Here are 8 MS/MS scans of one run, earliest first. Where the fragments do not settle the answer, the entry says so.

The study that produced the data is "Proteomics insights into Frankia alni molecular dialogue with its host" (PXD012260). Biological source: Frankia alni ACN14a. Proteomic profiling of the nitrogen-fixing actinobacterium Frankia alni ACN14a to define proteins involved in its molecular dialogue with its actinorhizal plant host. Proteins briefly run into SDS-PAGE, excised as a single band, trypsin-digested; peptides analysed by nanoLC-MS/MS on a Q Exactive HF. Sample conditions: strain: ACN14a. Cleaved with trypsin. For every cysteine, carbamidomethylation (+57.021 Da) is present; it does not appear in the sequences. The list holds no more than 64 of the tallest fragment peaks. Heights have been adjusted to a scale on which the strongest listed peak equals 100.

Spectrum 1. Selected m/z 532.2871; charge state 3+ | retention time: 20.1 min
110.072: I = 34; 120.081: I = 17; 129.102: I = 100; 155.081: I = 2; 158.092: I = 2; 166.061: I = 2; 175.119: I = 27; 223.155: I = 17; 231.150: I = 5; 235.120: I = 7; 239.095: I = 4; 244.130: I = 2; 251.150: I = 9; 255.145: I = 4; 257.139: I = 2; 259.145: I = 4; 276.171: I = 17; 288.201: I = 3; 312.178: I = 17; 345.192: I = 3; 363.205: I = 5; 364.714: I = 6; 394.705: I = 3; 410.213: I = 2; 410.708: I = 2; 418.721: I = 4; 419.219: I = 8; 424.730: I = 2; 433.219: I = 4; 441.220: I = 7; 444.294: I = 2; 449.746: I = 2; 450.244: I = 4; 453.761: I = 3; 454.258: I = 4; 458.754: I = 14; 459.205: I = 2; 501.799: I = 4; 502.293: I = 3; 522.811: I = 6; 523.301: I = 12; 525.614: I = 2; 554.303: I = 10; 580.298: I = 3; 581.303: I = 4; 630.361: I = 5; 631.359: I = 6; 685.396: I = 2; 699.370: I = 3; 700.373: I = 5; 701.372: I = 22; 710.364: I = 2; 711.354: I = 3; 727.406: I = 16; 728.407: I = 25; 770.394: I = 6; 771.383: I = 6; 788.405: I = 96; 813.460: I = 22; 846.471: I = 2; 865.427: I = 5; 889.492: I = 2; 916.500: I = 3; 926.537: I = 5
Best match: no confident match

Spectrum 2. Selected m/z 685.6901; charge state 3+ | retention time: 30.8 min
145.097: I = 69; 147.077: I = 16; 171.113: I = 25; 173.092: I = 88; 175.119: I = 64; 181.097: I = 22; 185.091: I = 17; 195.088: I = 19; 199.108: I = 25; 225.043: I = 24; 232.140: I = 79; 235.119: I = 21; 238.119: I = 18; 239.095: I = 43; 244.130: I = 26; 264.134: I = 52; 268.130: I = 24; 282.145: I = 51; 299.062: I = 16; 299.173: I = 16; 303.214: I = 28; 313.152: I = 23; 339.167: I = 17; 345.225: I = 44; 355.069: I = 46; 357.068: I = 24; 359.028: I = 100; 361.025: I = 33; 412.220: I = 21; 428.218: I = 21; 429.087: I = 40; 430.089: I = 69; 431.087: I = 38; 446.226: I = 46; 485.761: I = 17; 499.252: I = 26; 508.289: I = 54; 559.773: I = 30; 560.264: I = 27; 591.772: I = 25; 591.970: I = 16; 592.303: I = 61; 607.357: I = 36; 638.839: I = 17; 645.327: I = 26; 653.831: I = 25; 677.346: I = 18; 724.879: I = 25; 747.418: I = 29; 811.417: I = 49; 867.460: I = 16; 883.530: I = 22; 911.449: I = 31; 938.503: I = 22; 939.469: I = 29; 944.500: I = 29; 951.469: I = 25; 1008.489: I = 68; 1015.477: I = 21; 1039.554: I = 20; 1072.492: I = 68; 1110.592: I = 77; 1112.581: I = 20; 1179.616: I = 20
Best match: TAASVVDRPAAAPSTAAAPTTAG at M+1 (0.90)
Modified residues: none; Calculated monoisotopic mass: 2053.0440 Da; Intensity explained: 21%; Cleavages seen: 6 of 22; Organism: Frankia alni
Annotated peaks:
145.097: I = 69 <a2+>; 147.077: I = 16 <y2+>; 171.113: I = 25 <unassigned>; 173.092: I = 88 <b2+>; 175.119: I = 64 <unassigned>; 181.097: I = 22 <unassigned>; 185.091: I = 17 <unassigned>; 195.088: I = 19 <unassigned>; 199.108: I = 25 <unassigned>; 225.043: I = 24 <unassigned>; 232.140: I = 79 <unassigned>; 235.119: I = 21 <unassigned>; 238.119: I = 18 <unassigned>; 239.095: I = 43 <unassigned>; 244.130: I = 26 <b3+>; 264.134: I = 52 <unassigned>; 268.130: I = 24 <unassigned>; 282.145: I = 51 <unassigned>; 299.062: I = 16 <unassigned>; 299.173: I = 16 <unassigned>; 303.214: I = 28 <unassigned>; 313.152: I = 23 <b4-H2O+>; 339.167: I = 17 <unassigned>; 345.225: I = 44 <unassigned>; 355.069: I = 46 <unassigned>; 357.068: I = 24 <unassigned>; 359.028: I = 100 <unassigned>; 361.025: I = 33 <unassigned>; 412.220: I = 21 <b5-H2O+>; 428.218: I = 21 <y5-H2O+>; 429.087: I = 40 <unassigned>; 430.089: I = 69 <unassigned>; 431.087: I = 38 <unassigned>; 446.226: I = 46 <y5+>; 485.761: I = 17 <unassigned>; 499.252: I = 26 <y6-H2O+>; 508.289: I = 54 <unassigned>; 559.773: I = 30 <unassigned>; 560.264: I = 27 <unassigned>; 591.772: I = 25 <unassigned>; 591.970: I = 16 <unassigned>; 592.303: I = 61 <unassigned>; 607.357: I = 36 <unassigned>; 638.839: I = 17 <b14-H2O++>; 645.327: I = 26 <unassigned>; 653.831: I = 25 <unassigned>; 677.346: I = 18 <unassigned>; 724.879: I = 25 <b16-H2O++>; 747.418: I = 29 <unassigned>; 811.417: I = 49 <unassigned>; 867.460: I = 16 <unassigned>; 883.530: I = 22 <unassigned>; 911.449: I = 31 <unassigned>; 938.503: I = 22 <unassigned>; 939.469: I = 29 <unassigned>; 944.500: I = 29 <unassigned>; 951.469: I = 25 <unassigned>; 1008.489: I = 68 <unassigned>; 1015.477: I = 21 <unassigned>; 1039.554: I = 20 <b11+>; 1072.492: I = 68 <unassigned>; 1110.592: I = 77 <b12+>; 1112.581: I = 20 <unassigned>; 1179.616: I = 20 <unassigned>

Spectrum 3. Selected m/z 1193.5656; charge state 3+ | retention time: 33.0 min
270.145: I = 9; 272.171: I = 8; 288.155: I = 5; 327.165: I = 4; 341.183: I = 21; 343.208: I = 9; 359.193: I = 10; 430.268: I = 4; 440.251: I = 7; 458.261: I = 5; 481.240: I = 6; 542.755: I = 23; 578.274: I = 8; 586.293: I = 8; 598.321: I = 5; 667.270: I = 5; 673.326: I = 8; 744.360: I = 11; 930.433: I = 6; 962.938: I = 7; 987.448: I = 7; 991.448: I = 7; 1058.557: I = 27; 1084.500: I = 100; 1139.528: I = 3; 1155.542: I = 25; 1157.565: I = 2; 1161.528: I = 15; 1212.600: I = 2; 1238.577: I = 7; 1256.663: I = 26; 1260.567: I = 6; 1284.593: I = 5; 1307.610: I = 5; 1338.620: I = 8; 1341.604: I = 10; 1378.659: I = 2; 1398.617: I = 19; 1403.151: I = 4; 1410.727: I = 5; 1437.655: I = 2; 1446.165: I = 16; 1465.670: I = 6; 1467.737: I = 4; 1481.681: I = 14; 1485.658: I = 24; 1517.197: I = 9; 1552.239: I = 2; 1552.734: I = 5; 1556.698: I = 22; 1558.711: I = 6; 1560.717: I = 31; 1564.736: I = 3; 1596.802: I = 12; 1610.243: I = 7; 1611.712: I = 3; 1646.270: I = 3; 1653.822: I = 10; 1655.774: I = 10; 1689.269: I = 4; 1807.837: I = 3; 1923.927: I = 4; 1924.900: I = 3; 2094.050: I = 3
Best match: SLSAVSAASQRPTPGGEGPGDVASGGEAPGGEASGGEAPR at M+1 (0.99)
Modified residues: none; Calculated monoisotopic mass: 3576.6677 Da; Intensity explained: 89%; Cleavages seen: 29 of 39; Organism: Frankia alni
Annotated peaks:
270.145: I = 9 <b3-H2O+>; 272.171: I = 8 <y2+>; 288.155: I = 5 <b3+>; 327.165: I = 4 <unassigned>; 341.183: I = 21 <b4-H2O+>; 343.208: I = 9 <y3+>; 359.193: I = 10 <b4+>; 430.268: I = 4 <a5+>; 440.251: I = 7 <b5-H2O+>; 458.261: I = 5 <b5+>; 481.240: I = 6 <unassigned>; 542.755: I = 23 <y12++>; 578.274: I = 8 <y13++>; 586.293: I = 8 <y6+>; 598.321: I = 5 <b7-H2O+>; 667.270: I = 5 <unassigned>; 673.326: I = 8 <y7+>; 744.360: I = 11 <y8+>; 930.433: I = 6 <y10+>; 962.938: I = 7 <y22++>; 987.448: I = 7 <y11+>; 991.448: I = 7 <y23++>; 1058.557: I = 27 <b11+>; 1084.500: I = 100 <y12+>; 1139.528: I = 3 <unassigned>; 1155.542: I = 25 <y13+>; 1157.565: I = 2 <unassigned>; 1161.528: I = 15 <y27++>; 1212.600: I = 2 <unassigned>; 1238.577: I = 7 <b28-H2O++>; 1256.663: I = 26 <b13+>; 1260.567: I = 6 <y29++>; 1284.593: I = 5 <y14+>; 1307.610: I = 5 <unassigned>; 1338.620: I = 8 <y30++>; 1341.604: I = 10 <y15+>; 1378.659: I = 2 <unassigned>; 1398.617: I = 19 <y16+>; 1403.151: I = 4 <unassigned>; 1410.727: I = 5 <b15+>; 1437.655: I = 2 <y32-NH3++>; 1446.165: I = 16 <y32++>; 1465.670: I = 6 <unassigned>; 1467.737: I = 4 <b16+>; 1481.681: I = 14 <y33++>; 1485.658: I = 24 <y17+>; 1517.197: I = 9 <y34++>; 1552.239: I = 2 <unassigned>; 1552.734: I = 5 <unassigned>; 1556.698: I = 22 <y18+>; 1558.711: I = 6 <unassigned>; 1560.717: I = 31 <y35++>; 1564.736: I = 3 <unassigned>; 1596.802: I = 12 <b17+>; 1610.243: I = 7 <y36++>; 1611.712: I = 3 <unassigned>; 1646.270: I = 3 <unassigned>; 1653.822: I = 10 <b18+>; 1655.774: I = 10 <y19+>; 1689.269: I = 4 <y38++>; 1807.837: I = 3 <unassigned>; 1923.927: I = 4 <unassigned>; 1924.900: I = 3 <unassigned>; 2094.050: I = 3 <unassigned>

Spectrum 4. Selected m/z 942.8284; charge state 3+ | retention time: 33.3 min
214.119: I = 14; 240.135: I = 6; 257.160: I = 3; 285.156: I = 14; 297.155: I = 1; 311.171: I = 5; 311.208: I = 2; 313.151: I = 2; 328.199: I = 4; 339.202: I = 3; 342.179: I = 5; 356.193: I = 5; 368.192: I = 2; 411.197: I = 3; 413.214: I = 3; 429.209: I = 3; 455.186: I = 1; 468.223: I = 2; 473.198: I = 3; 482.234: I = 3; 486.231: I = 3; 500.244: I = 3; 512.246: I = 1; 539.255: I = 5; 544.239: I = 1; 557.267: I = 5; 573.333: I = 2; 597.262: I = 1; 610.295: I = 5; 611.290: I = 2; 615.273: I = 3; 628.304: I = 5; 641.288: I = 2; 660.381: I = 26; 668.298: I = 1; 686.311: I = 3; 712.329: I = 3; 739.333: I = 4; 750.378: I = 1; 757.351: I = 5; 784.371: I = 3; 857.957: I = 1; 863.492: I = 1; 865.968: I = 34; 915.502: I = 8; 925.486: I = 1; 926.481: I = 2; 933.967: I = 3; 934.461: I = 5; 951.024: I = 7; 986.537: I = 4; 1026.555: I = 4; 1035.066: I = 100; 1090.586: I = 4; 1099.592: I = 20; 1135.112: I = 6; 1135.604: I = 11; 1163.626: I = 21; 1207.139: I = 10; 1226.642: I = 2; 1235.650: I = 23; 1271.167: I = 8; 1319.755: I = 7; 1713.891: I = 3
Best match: AAAAAGSGAEPAAVPAAGDGAATRPVPAPAGVR at M+1 (0.90)
Modified residues: none; Calculated monoisotopic mass: 2824.4580 Da; Intensity explained: 85%; Cleavages seen: 13 of 32; Organism: Frankia alni
Annotated peaks:
214.119: I = 14 <b3+>; 240.135: I = 6 <PAA internal>; 257.160: I = 3 <y2-NH3+>; 285.156: I = 14 <b4+>; 297.155: I = 1 <PAAG internal>; 311.171: I = 5 <unassigned>; 311.208: I = 2 <unassigned>; 313.151: I = 2 <unassigned>; 328.199: I = 4 <a5+>; 339.202: I = 3 <PAAV internal>; 342.179: I = 5 <unassigned>; 356.193: I = 5 <b5+>; 368.192: I = 2 <unassigned>; 411.197: I = 3 <unassigned>; 413.214: I = 3 <b6+>; 429.209: I = 3 <unassigned>; 455.186: I = 1 <unassigned>; 468.223: I = 2 <unassigned>; 473.198: I = 3 <unassigned>; 482.234: I = 3 <b7-H2O+>; 486.231: I = 3 <unassigned>; 500.244: I = 3 <b7+>; 512.246: I = 1 <unassigned>; 539.255: I = 5 <b8-H2O+>; 544.239: I = 1 <unassigned>; 557.267: I = 5 <b8+>; 573.333: I = 2 <unassigned>; 597.262: I = 1 <unassigned>; 610.295: I = 5 <b9-H2O+>; 611.290: I = 2 <unassigned>; 615.273: I = 3 <unassigned>; 628.304: I = 5 <b9+>; 641.288: I = 2 <unassigned>; 660.381: I = 26 <y14++>; 668.298: I = 1 <unassigned>; 686.311: I = 3 <unassigned>; 712.329: I = 3 <unassigned>; 739.333: I = 4 <b10-H2O+>; 750.378: I = 1 <unassigned>; 757.351: I = 5 <b10+>; 784.371: I = 3 <unassigned>; 857.957: I = 1 <unassigned>; 863.492: I = 1 <unassigned>; 865.968: I = 34 <y19++>; 915.502: I = 8 <y20++>; 925.486: I = 1 <unassigned>; 926.481: I = 2 <unassigned>; 933.967: I = 3 <unassigned>; 934.461: I = 5 <unassigned>; 951.024: I = 7 <y21++>; 986.537: I = 4 <y22++>; 1026.555: I = 4 <y23-NH3++>; 1035.066: I = 100 <y23++>; 1090.586: I = 4 <y24-H2O++>; 1099.592: I = 20 <y24++>; 1135.112: I = 6 <y25++>; 1135.604: I = 11 <y25++ 13C>; 1163.626: I = 21 <y26++>; 1207.139: I = 10 <y27++>; 1226.642: I = 2 <y28-H2O++>; 1235.650: I = 23 <y28++>; 1271.167: I = 8 <y29++>; 1319.755: I = 7 <y14+>; 1713.891: I = 3 <y19-NH3+>

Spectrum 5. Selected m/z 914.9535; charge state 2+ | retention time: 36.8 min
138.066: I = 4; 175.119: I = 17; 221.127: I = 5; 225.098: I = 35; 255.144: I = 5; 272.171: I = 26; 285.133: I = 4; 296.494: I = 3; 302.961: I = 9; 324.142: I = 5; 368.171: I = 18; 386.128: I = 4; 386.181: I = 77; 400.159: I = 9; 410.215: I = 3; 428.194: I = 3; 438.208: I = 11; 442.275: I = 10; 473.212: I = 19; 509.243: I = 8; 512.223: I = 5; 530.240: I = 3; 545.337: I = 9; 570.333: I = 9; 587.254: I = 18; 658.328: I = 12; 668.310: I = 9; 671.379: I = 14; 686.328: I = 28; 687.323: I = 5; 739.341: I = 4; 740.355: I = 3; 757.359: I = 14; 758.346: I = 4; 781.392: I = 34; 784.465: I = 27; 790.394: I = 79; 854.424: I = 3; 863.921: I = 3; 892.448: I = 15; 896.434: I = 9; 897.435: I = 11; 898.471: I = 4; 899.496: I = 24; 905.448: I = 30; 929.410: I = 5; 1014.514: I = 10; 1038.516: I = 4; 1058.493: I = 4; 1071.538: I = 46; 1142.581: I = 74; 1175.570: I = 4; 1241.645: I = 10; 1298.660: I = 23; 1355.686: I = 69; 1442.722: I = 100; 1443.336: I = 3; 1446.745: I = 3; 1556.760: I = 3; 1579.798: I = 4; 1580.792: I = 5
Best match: TFHSGGVAGDDITQGLPR at M+1 (0.99)
Modified residues: none; Calculated monoisotopic mass: 1826.8911 Da; Intensity explained: 86%; Cleavages seen: 16 of 17; Organism: Frankia alni
Annotated peaks:
138.066: I = 4 <unassigned>; 175.119: I = 17 <y1+>; 221.127: I = 5 <a2+>; 225.098: I = 35 <HS internal>; 255.144: I = 5 <y2-NH3+>; 272.171: I = 26 <y2+>; 285.133: I = 4 <FH internal>; 296.494: I = 3 <unassigned>; 302.961: I = 9 <unassigned>; 324.142: I = 5 <unassigned>; 368.171: I = 18 <b3-H2O+>; 386.128: I = 4 <unassigned>; 386.181: I = 77 <b3+>; 400.159: I = 9 <unassigned>; 410.215: I = 3 <unassigned>; 428.194: I = 3 <unassigned>; 438.208: I = 11 <unassigned>; 442.275: I = 10 <y4+>; 473.212: I = 19 <b4+>; 509.243: I = 8 <unassigned>; 512.223: I = 5 <b5-H2O+>; 530.240: I = 3 <b5+>; 545.337: I = 9 <unassigned>; 570.333: I = 9 <y5+>; 587.254: I = 18 <b6+>; 658.328: I = 12 <a7+>; 668.310: I = 9 <b7-H2O+>; 671.379: I = 14 <y6+>; 686.328: I = 28 <b7+>; 687.323: I = 5 <unassigned>; 739.341: I = 4 <b8-H2O+>; 740.355: I = 3 <unassigned>; 757.359: I = 14 <b8+>; 758.346: I = 4 <unassigned>; 781.392: I = 34 <y16-H2O++>; 784.465: I = 27 <y7+>; 790.394: I = 79 <y16++>; 854.424: I = 3 <unassigned>; 863.921: I = 3 <y17++>; 892.448: I = 15 <unassigned>; 896.434: I = 9 <unassigned>; 897.435: I = 11 <unassigned>; 898.471: I = 4 <unassigned>; 899.496: I = 24 <y8+>; 905.448: I = 30 <p-H2O++>; 929.410: I = 5 <b10+>; 1014.514: I = 10 <y9+>; 1038.516: I = 4 <unassigned>; 1058.493: I = 4 <unassigned>; 1071.538: I = 46 <y10+>; 1142.581: I = 74 <y11+>; 1175.570: I = 4 <unassigned>; 1241.645: I = 10 <y12+>; 1298.660: I = 23 <y13+>; 1355.686: I = 69 <y14+>; 1442.722: I = 100 <y15+>; 1443.336: I = 3 <unassigned>; 1446.745: I = 3 <unassigned>; 1556.760: I = 3 <unassigned>; 1579.798: I = 4 <y16+>; 1580.792: I = 5 <y16+ 13C>

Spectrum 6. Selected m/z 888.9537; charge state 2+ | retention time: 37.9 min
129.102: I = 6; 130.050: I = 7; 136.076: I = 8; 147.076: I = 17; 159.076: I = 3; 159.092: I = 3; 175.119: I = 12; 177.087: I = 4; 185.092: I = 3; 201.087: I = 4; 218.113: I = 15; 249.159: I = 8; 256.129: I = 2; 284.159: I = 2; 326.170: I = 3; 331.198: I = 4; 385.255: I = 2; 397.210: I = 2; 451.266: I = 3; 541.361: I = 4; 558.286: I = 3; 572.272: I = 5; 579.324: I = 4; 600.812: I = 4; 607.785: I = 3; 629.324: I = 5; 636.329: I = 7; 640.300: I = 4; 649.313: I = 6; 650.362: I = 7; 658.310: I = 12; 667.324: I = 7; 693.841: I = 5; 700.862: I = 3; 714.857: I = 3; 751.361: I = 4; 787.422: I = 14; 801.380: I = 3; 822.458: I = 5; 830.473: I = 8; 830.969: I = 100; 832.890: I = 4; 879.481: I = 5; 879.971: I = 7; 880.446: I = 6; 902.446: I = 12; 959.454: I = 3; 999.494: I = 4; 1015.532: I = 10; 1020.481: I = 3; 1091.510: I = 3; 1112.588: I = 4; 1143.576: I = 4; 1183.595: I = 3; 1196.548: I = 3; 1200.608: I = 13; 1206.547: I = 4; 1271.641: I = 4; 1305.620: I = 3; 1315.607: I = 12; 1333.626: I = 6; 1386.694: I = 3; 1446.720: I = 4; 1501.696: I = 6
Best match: KTNDVAGDGTTTATILAQ (0.90)
Modified residues: none; Calculated monoisotopic mass: 1775.8901 Da; Intensity explained: 27%; Cleavages seen: 8 of 17
Annotated peaks:
129.102: I = 6 <unassigned>; 130.050: I = 7 <y1-NH3+>; 136.076: I = 8 <unassigned>; 147.076: I = 17 <y1+>; 159.076: I = 3 <unassigned>; 159.092: I = 3 <unassigned>; 175.119: I = 12 <unassigned>; 177.087: I = 4 <unassigned>; 185.092: I = 3 <unassigned>; 201.087: I = 4 <y2-NH3+>; 218.113: I = 15 <y2+>; 249.159: I = 8 <unassigned>; 256.129: I = 2 <unassigned>; 284.159: I = 2 <unassigned>; 326.170: I = 3 <unassigned>; 331.198: I = 4 <y3+>; 385.255: I = 2 <unassigned>; 397.210: I = 2 <unassigned>; 451.266: I = 3 <unassigned>; 541.361: I = 4 <unassigned>; 558.286: I = 3 <b5+>; 572.272: I = 5 <b12-H2O++>; 579.324: I = 4 <unassigned>; 600.812: I = 4 <unassigned>; 607.785: I = 3 <b13-H2O++>; 629.324: I = 5 <b6+>; 636.329: I = 7 <unassigned>; 640.300: I = 4 <unassigned>; 649.313: I = 6 <unassigned>; 650.362: I = 7 <unassigned>; 658.310: I = 12 <b14-H2O++>; 667.324: I = 7 <b14++>; 693.841: I = 5 <unassigned>; 700.862: I = 3 <unassigned>; 714.857: I = 3 <b15-H2O++>; 751.361: I = 4 <unassigned>; 787.422: I = 14 <unassigned>; 801.380: I = 3 <b8+>; 822.458: I = 5 <unassigned>; 830.473: I = 8 <unassigned>; 830.969: I = 100 <unassigned>; 832.890: I = 4 <unassigned>; 879.481: I = 5 <unassigned>; 879.971: I = 7 <unassigned>; 880.446: I = 6 <p-NH3++>; 902.446: I = 12 <unassigned>; 959.454: I = 3 <b10+>; 999.494: I = 4 <unassigned>; 1015.532: I = 10 <unassigned>; 1020.481: I = 3 <unassigned>; 1091.510: I = 3 <unassigned>; 1112.588: I = 4 <unassigned>; 1143.576: I = 4 <unassigned>; 1183.595: I = 3 <unassigned>; 1196.548: I = 3 <unassigned>; 1200.608: I = 13 <unassigned>; 1206.547: I = 4 <unassigned>; 1271.641: I = 4 <unassigned>; 1305.620: I = 3 <unassigned>; 1315.607: I = 12 <b14-H2O+>; 1333.626: I = 6 <b14+>; 1386.694: I = 3 <unassigned>; 1446.720: I = 4 <b15+>; 1501.696: I = 6 <unassigned>

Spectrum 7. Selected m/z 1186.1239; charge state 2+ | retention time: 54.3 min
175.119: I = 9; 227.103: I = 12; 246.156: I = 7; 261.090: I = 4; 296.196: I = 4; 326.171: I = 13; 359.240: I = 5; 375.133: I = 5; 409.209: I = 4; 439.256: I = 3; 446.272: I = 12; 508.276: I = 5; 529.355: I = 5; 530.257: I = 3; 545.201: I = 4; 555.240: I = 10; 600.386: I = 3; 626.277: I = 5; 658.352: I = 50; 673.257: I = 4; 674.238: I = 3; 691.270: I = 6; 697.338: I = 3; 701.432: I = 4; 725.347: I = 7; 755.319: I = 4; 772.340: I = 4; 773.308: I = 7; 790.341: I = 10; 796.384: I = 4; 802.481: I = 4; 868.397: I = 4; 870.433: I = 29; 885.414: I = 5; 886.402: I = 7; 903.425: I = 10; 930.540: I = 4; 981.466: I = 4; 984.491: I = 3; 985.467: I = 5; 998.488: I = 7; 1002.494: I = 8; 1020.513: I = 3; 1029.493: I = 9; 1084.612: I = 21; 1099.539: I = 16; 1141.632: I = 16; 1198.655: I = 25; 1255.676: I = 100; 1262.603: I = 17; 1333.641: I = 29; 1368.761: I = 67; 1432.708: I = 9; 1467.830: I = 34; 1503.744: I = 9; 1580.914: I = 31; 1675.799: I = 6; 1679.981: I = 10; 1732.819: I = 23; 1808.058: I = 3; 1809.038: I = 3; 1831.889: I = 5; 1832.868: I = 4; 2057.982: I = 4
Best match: MENSTQVLVIGGGPGGATTAGLLAR at M+1 (0.99)
Modified residues: none; Calculated monoisotopic mass: 2369.2373 Da; Intensity explained: 56%; Cleavages seen: 17 of 24; Organism: Frankia alni
Annotated peaks:
175.119: I = 9 <y1+>; 227.103: I = 12 <unassigned>; 246.156: I = 7 <y2+>; 261.090: I = 4 <b2+>; 296.196: I = 4 <unassigned>; 326.171: I = 13 <unassigned>; 359.240: I = 5 <y3+>; 375.133: I = 5 <b3+>; 409.209: I = 4 <unassigned>; 439.256: I = 3 <unassigned>; 446.272: I = 12 <unassigned>; 508.276: I = 5 <unassigned>; 529.355: I = 5 <unassigned>; 530.257: I = 3 <unassigned>; 545.201: I = 4 <b5-H2O+>; 555.240: I = 10 <unassigned>; 600.386: I = 3 <y6+>; 626.277: I = 5 <unassigned>; 658.352: I = 50 <unassigned>; 673.257: I = 4 <b6-H2O+>; 674.238: I = 3 <unassigned>; 691.270: I = 6 <b6+>; 697.338: I = 3 <unassigned>; 701.432: I = 4 <y7+>; 725.347: I = 7 <unassigned>; 755.319: I = 4 <unassigned>; 772.340: I = 4 <unassigned>; 773.308: I = 7 <b7-NH3+>; 790.341: I = 10 <b7+>; 796.384: I = 4 <unassigned>; 802.481: I = 4 <y8+>; 868.397: I = 4 <unassigned>; 870.433: I = 29 <unassigned>; 885.414: I = 5 <b8-H2O+>; 886.402: I = 7 <b8-NH3+>; 903.425: I = 10 <b8+>; 930.540: I = 4 <y10+>; 981.466: I = 4 <unassigned>; 984.491: I = 3 <b9-H2O+>; 985.467: I = 5 <b9-NH3+>; 998.488: I = 7 <unassigned>; 1002.494: I = 8 <b9+>; 1020.513: I = 3 <unassigned>; 1029.493: I = 9 <unassigned>; 1084.612: I = 21 <y12+>; 1099.539: I = 16 <unassigned>; 1141.632: I = 16 <y13+>; 1198.655: I = 25 <y14+>; 1255.676: I = 100 <y15+>; 1262.603: I = 17 <unassigned>; 1333.641: I = 29 <unassigned>; 1368.761: I = 67 <y16+>; 1432.708: I = 9 <unassigned>; 1467.830: I = 34 <y17+>; 1503.744: I = 9 <unassigned>; 1580.914: I = 31 <y18+>; 1675.799: I = 6 <unassigned>; 1679.981: I = 10 <y19+>; 1732.819: I = 23 <unassigned>; 1808.058: I = 3 <unassigned>; 1809.038: I = 3 <unassigned>; 1831.889: I = 5 <unassigned>; 1832.868: I = 4 <unassigned>; 2057.982: I = 4 <unassigned>

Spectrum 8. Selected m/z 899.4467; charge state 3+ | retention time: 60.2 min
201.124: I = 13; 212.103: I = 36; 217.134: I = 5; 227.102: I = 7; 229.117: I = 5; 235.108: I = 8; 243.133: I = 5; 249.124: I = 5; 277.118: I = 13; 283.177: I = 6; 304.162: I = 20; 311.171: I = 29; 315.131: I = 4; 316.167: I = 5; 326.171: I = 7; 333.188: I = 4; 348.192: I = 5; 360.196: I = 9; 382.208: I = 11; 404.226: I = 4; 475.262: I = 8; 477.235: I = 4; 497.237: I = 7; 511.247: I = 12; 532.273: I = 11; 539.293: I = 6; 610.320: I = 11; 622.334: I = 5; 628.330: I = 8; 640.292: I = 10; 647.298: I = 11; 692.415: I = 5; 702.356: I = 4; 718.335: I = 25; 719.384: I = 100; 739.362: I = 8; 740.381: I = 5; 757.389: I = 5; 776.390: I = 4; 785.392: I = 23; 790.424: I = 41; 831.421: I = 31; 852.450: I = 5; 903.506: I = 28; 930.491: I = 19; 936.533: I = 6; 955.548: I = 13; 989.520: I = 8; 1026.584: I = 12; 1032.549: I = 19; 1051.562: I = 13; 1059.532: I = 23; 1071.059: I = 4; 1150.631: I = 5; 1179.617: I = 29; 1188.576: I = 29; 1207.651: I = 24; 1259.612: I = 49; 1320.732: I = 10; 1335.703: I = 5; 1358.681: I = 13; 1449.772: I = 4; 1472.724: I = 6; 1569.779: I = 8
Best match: LDGAATVFWN(+0.98)GPMGVFELAPFAAGTR (0.80); else LDGAATVFWNGPMGVFELAPFAAGTR at M+1 (0.10)
A deamidated peptide is hard to tell from a heavier isotope of the unmodified one.
Organism: Frankia alni
Annotated peaks under the best match:
201.124: I = 13 <a2+>; 212.103: I = 36 <unassigned>; 217.134: I = 5 <unassigned>; 227.102: I = 7 <unassigned>; 229.117: I = 5 <b2+>; 235.108: I = 8 <unassigned>; 243.133: I = 5 <unassigned>; 249.124: I = 5 <unassigned>; 277.118: I = 13 <unassigned>; 283.177: I = 6 <unassigned>; 304.162: I = 20 <unassigned>; 311.171: I = 29 <unassigned>; 315.131: I = 4 <DGAA internal>; 316.167: I = 5 <APF internal>; 326.171: I = 7 <unassigned>; 333.188: I = 4 <y3+>; 348.192: I = 5 <TVF internal>; 360.196: I = 9 <y7++>; 382.208: I = 11 <unassigned>; 404.226: I = 4 <y4+>; 475.262: I = 8 <y5+>; 477.235: I = 4 <unassigned>; 497.237: I = 7 <unassigned>; 511.247: I = 12 <b6-H2O+>; 532.273: I = 11 <unassigned>; 539.293: I = 6 <unassigned>; 610.320: I = 11 <b7-H2O+>; 622.334: I = 5 <y6+>; 628.330: I = 8 <b7+>; 640.292: I = 10 <unassigned>; 647.298: I = 11 <unassigned>; 692.415: I = 5 <unassigned>; 702.356: I = 4 <y7-NH3+>; 718.335: I = 25 <unassigned>; 719.384: I = 100 <y7+>; 739.362: I = 8 <unassigned>; 740.381: I = 5 <unassigned>; 757.389: I = 5 <b8-H2O+>; 776.390: I = 4 <unassigned>; 785.392: I = 23 <unassigned>; 790.424: I = 41 <y8+>; 831.421: I = 31 <unassigned>; 852.450: I = 5 <unassigned>; 903.506: I = 28 <y9+>; 930.491: I = 19 <unassigned>; 936.533: I = 6 <unassigned>; 955.548: I = 13 <unassigned>; 989.520: I = 8 <unassigned>; 1026.584: I = 12 <unassigned>; 1032.549: I = 19 <y10+>; 1051.562: I = 13 <unassigned>; 1059.532: I = 23 <unassigned>; 1071.059: I = 4 <unassigned>; 1150.631: I = 5 <unassigned>; 1179.617: I = 29 <y11+>; 1188.576: I = 29 <unassigned>; 1207.651: I = 24 <unassigned>; 1259.612: I = 49 <unassigned>; 1320.732: I = 10 <unassigned>; 1335.703: I = 5 <y13+>; 1358.681: I = 13 <unassigned>; 1449.772: I = 4 <unassigned>; 1472.724: I = 6 <unassigned>; 1569.779: I = 8 <unassigned>